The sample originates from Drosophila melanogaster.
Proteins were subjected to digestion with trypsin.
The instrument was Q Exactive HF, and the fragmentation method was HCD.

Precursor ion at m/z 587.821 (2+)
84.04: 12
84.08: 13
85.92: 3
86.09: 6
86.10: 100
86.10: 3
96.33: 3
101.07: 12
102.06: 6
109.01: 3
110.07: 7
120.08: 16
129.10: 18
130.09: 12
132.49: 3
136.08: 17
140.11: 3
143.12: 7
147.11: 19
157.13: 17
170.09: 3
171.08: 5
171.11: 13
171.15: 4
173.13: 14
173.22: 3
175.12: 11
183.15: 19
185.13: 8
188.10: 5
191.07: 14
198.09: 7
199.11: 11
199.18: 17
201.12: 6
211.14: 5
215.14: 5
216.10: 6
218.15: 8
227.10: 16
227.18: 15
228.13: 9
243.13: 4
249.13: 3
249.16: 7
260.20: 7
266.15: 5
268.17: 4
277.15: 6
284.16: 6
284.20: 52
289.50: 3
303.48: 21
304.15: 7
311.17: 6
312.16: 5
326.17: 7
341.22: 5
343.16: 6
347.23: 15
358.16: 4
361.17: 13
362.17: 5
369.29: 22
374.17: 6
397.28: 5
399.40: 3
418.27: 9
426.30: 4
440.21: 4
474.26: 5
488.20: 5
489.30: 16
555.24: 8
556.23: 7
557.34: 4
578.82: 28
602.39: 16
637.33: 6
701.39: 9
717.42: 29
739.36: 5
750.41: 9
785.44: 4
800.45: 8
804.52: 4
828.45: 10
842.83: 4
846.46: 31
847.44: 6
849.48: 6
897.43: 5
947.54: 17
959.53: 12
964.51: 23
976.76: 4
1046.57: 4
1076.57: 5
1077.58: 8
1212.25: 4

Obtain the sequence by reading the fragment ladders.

The precursor ion (m/z 587.821, charge 2+) has a neutral mass of 1173.627 Da.

y series, C-terminal residue first, counted from water plus a proton (19.018):
y1 147.11: +128.09 = K
y2 260.20: +113.09 = L/I
y3 347.23: +87.03 = S
y4 418.27: +71.04 = A
y5 489.30: +71.03 = A
y6 602.39: +113.09 = L/I
y7 717.42: +115.03 = D
y8 846.46: +129.04 = E
y9 959.53: +113.07 = L/I
y10 1046.57: +87.04 = S
From the final y ion to the whole peptide (MH+): 128.06 = Q

The sequence assigned to this spectrum is QSIEDLAASLK, and its computed mass is 1173.624 Da. The steps do not tell L from I, so the letters chosen there are not shown by the ladders.

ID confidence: confident, 99%
Peak assignments: 86.10 [L/I immonium] | 846.46 [y8] | 717.42 [y7] | 578.82 [precursor-H2O++] | 147.11 [y1] | 129.10 [y1-H2O] | 489.30 [y5] | 602.39 [y6] | 347.23 [y3] | 84.08 [K-NH3 immonium] | 84.04 [E-H2O immonium] | 959.53 [y9] | 130.09 [y1-NH3] | 101.07 [a1] | 828.45 [y8-H2O] | 418.27 [y4] | 555.24 [b5-H2O] | 556.23 [b5-NH3] | 198.09 [b2-H2O] | 260.20 [y2] | 102.06 [E immonium] | 311.17 [b3-H2O] | 216.10 [b2] | 188.10 [a2] | 739.36 [b7-H2O] | 897.43 [b9-H2O] | 312.16 [b3-NH3] | 440.21 [b4-H2O] | 358.16 [internal-IED] | 1046.57 [y10]